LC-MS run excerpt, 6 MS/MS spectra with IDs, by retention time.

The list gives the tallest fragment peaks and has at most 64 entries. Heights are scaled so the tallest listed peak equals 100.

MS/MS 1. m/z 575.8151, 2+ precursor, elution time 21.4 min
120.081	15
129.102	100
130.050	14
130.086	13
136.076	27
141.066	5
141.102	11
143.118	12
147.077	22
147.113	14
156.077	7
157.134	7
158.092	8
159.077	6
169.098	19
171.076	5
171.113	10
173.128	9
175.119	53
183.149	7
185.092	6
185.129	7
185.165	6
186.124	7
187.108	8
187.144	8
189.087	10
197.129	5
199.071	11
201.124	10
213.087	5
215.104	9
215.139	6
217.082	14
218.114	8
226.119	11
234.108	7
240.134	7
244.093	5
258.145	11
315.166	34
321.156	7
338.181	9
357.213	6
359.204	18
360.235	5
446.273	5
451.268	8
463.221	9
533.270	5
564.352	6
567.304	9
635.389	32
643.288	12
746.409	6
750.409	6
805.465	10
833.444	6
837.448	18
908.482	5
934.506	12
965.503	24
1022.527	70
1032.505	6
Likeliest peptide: KGGASDALLYR (confidence 99%)
Annotated peaks: y10 = 1022.527 | y1 = 175.119 | y5 = 635.389 | imm(Y) = 136.076 | y9 = 965.503 | b2-NH3 = 169.098 | y7 = 837.448 | b3-NH3 = 226.119 | y2 = 338.181 | prec-NH3(2+) = 567.304 | y1-NH3 = 158.092 | y3 = 451.268 | y2-NH3 = 321.156 | b2 = 186.124 | y6 = 750.409 | y4 = 564.352 | y8 = 908.482

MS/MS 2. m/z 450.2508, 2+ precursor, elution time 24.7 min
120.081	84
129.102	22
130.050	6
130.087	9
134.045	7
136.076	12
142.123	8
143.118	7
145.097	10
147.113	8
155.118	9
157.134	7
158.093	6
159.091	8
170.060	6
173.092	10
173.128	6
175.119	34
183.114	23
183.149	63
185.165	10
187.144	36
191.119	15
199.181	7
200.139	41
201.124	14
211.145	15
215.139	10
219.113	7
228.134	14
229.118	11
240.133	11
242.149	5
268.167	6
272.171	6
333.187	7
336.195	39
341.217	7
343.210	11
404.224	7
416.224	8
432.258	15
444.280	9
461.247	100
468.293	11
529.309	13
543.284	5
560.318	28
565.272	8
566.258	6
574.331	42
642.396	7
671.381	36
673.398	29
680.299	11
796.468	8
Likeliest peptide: IDPLGAASR (confidence 99%)
Annotated peaks: y5 = 461.247 | y6 = 574.331 | y7(2+) = 336.195 | y7 = 671.381 | y1 = 175.119 | a2 = 201.124 | b2 = 229.118 | y4 = 404.224 | y3 = 333.187 | y1-NH3 = 158.093 | internal-PLG = 268.167 | internal-LGA = 242.149

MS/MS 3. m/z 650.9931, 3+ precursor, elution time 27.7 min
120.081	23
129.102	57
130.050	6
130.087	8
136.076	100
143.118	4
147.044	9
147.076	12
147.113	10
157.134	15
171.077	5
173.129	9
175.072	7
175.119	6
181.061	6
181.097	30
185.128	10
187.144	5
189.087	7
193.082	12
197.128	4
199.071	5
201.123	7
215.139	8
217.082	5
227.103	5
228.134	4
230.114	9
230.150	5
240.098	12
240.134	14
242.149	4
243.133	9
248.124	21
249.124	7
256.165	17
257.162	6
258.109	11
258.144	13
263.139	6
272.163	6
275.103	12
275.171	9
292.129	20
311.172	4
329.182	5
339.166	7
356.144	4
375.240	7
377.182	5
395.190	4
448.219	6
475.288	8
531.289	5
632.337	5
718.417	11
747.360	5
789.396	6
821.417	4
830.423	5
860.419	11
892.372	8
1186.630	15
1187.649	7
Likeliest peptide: YQESEKPEELGSVTVQK (confidence 90%)
Annotated peaks: imm(Y) = 136.076 | y1-H2O = 129.102 | b2 = 292.129 | y11 = 1186.630 | y2-NH3 = 258.144 | b2-NH3 = 275.103 | y1 = 147.113 | y2 = 275.171 | y4 = 475.288 | y1-NH3 = 130.087 | y2-H2O = 257.162 | y15(2+) = 830.423 | internal-TVQ = 329.182 | internal-PEE = 356.144 | y15-H2O(2+) = 821.417 | internal-TVQ-H2O = 311.172

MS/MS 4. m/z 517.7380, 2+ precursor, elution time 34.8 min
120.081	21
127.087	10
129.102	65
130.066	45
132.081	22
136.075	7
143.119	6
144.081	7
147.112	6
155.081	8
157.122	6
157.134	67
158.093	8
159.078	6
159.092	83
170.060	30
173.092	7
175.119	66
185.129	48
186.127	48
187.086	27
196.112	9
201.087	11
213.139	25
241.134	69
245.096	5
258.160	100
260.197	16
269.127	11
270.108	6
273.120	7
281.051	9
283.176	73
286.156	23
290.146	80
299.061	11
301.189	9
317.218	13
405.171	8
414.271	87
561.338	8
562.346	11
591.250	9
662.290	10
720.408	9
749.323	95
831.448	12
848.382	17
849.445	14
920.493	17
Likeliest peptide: WVSAWDDR (confidence 99%)
Annotated peaks: a2 = 258.160 | y6 = 749.323 | imm(W) = 159.092 | y2 = 290.146 | y1 = 175.119 | b2 = 286.156 | y7 = 848.382 | y5 = 662.290 | y4 = 591.250 | y1-NH3 = 158.093 | y3 = 405.171 | y2-NH3 = 273.120

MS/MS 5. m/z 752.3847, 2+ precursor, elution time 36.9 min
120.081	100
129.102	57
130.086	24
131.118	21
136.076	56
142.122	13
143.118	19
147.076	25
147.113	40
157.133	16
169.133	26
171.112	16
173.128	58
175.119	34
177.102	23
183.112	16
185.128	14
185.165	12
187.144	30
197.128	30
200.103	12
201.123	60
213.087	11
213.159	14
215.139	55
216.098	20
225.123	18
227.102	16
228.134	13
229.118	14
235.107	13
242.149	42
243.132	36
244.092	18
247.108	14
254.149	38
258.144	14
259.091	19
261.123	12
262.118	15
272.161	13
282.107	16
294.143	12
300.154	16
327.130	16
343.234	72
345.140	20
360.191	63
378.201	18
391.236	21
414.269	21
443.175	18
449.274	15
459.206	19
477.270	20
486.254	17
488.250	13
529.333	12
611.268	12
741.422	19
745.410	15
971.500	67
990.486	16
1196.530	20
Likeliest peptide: LTGFNPETDSVPVK (confidence 99%)
Annotated peaks: imm(F) = 120.081 | y3 = 343.234 | y9 = 971.500 | y1-H2O = 129.102 | b2 = 215.139 | y1 = 147.113 | b3-H2O = 254.149 | a2 = 187.144 | b2-H2O = 197.128 | y1-NH3 = 130.086 | internal-PETD = 443.175 | y9(2+) = 486.254 | y7 = 745.410 | b3 = 272.161 | y5 = 529.333

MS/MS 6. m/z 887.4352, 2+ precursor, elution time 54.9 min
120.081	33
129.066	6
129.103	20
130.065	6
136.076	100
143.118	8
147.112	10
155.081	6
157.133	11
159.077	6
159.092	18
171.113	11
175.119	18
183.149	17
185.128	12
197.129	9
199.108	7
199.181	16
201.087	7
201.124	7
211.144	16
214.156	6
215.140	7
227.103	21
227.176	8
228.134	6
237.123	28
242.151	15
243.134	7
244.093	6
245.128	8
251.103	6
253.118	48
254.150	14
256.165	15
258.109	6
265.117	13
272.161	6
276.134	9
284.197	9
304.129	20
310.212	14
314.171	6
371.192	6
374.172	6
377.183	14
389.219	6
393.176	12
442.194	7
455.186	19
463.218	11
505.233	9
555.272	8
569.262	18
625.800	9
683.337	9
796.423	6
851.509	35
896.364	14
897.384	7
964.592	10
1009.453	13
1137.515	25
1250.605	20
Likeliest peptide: WMHPSQELQIIGTYA (confidence 85%)
Annotated peaks: imm(Y) = 136.076 | y2 = 253.118 | b9 = 1137.515 | b10 = 1250.605 | b3 = 455.186 | b9(2+) = 569.262 | imm(W) = 159.092 | b7 = 896.364 | internal-IGT-H2O = 254.150 | b8 = 1009.453 | y4-H2O = 393.176 | b8(2+) = 505.233 | internal-PSQELQ = 683.337 | b10(2+) = 625.800 | internal-IIG = 284.197 | internal-PSQE = 442.194 | internal-IGT = 272.161 | internal-QEL = 371.192

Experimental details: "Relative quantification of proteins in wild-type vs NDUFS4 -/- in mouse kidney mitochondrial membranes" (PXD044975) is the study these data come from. Sampled organism(s): Mus musculus. Experimental condition: material: kidney mitochondrial membranes; genotype: Ndufs4 knockout (-/-); health: Leigh syndrome model; time: age 4-5 weeks. The digesting enzyme was trypsin. Fragmentation: HCD; instrument: Q Exactive HF.